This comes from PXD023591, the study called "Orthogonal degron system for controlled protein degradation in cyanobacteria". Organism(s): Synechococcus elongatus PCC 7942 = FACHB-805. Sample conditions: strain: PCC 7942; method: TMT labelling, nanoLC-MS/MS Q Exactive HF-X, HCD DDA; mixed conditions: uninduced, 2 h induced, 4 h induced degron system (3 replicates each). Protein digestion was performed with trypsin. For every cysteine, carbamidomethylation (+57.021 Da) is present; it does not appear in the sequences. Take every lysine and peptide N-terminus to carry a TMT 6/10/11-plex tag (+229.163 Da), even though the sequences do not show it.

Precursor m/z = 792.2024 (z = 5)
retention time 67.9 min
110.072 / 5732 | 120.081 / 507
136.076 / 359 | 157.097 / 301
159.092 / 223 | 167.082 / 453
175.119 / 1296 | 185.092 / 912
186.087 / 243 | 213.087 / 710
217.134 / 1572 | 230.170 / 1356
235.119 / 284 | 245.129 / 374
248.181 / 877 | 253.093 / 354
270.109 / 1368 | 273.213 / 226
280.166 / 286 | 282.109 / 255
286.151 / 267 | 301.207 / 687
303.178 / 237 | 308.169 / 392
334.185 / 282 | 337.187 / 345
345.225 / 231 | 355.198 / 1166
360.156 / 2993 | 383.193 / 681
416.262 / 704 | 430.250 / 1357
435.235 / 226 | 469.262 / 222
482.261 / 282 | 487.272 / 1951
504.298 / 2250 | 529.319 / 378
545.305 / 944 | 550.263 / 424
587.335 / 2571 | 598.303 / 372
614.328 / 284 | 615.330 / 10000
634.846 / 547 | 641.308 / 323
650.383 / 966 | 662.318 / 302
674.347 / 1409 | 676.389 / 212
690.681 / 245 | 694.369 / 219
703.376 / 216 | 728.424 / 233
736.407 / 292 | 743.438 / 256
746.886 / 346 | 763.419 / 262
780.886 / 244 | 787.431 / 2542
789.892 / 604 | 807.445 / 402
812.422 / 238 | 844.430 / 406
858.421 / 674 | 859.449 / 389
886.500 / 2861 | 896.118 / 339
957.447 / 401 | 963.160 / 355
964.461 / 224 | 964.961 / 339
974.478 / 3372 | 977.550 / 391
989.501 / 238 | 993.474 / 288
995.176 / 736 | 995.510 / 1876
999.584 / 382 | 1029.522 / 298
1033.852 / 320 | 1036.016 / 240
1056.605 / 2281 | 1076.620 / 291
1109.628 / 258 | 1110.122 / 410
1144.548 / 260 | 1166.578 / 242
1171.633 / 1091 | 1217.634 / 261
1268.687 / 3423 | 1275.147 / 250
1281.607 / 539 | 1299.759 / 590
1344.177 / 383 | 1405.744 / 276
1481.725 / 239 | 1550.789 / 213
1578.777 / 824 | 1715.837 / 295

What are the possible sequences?
AEGQPFDPSLHDAVLREETTEHPDGIVLEELQR (99%)

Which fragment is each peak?
immonium H at 110.072, immonium F at 120.081, internal PS-CO at 157.097, internal PS-H2O at 167.082, y(1) at 175.119, internal PS at 185.092, internal GQ at 186.087, internal DP at 213.087, internal PF-CO at 217.134, whole tag at 230.170, internal HP at 235.119, internal PF at 245.129, internal HD at 253.093, internal PDG at 270.109, a(1) at 273.213, y(2)-NH3 at 286.151, b(1) at 301.207, y(2) at 303.178, internal PFD at 360.156, internal PDGI at 383.193, y(3) at 416.262, b(2) at 430.250, y(7)-NH3++ at 435.235, internal PDGIV at 482.261, b(3) at 487.272, y(4) at 545.305, internal PSLHD at 550.263, a(4) at 587.335, b(4)-NH3 at 598.303, b(4) at 615.330, y(11)++ at 634.846, y(5) at 674.347, b(5)-H2O at 694.369, y(12)++ at 703.376, y(6) at 787.431, b(6) at 859.449, y(7) at 886.500, y(23)+++ at 896.118, b(7)-NH3 at 957.447, b(7) at 974.478, y(26)+++ at 995.176, y(26)+++ iso1 at 995.510, y(8) at 999.584, y(9) at 1056.605, y(10) at 1171.633, y(21)++ at 1217.634, y(11) at 1268.687, y(22)++ at 1275.147, y(12) at 1405.744

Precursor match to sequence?
Error in ppm: 0.0 (calculated m/z 792.2024).